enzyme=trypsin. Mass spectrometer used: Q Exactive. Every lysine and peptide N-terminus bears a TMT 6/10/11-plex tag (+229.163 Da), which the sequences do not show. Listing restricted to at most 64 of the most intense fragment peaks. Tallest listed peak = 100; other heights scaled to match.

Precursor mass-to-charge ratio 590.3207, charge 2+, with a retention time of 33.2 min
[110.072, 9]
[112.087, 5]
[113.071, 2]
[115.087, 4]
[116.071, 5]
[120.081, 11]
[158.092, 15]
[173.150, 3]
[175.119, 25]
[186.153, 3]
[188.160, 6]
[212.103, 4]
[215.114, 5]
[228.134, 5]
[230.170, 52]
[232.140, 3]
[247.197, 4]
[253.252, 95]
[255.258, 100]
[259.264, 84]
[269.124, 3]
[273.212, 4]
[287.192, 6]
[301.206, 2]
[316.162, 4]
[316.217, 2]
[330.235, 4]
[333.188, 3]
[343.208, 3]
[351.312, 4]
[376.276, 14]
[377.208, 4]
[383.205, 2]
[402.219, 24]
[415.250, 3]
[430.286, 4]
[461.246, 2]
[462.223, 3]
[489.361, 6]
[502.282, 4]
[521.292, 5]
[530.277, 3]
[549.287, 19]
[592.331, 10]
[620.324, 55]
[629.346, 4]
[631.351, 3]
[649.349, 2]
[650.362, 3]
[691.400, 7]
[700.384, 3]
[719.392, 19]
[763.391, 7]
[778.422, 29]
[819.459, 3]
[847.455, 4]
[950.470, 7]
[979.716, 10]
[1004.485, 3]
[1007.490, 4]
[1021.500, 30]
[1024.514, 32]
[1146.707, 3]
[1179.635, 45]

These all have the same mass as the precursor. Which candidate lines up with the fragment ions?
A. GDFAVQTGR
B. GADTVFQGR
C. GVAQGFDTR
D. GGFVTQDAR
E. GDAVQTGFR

GDFAVQTGR (A). b and y ions matched: 12 for A, 3 for B, 2 for C, 4 for D and 5 for E.

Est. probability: 99%
Identified fragments:
Imm-R-17: 112.09
Imm-F: 120.08
y1-17: 158.09
y1: 175.12
y2-17: 215.11
intact tag: 230.17
y2: 232.14
b1: 287.19
y3-17: 316.16
y3: 333.19
b2: 402.22
y4: 461.25
a3: 521.29
b3: 549.29
a4: 592.33
b4: 620.32
y6: 631.35
a5: 691.40
b5: 719.39
y7: 778.42
a6: 819.46
b6: 847.46
precursor: 1179.64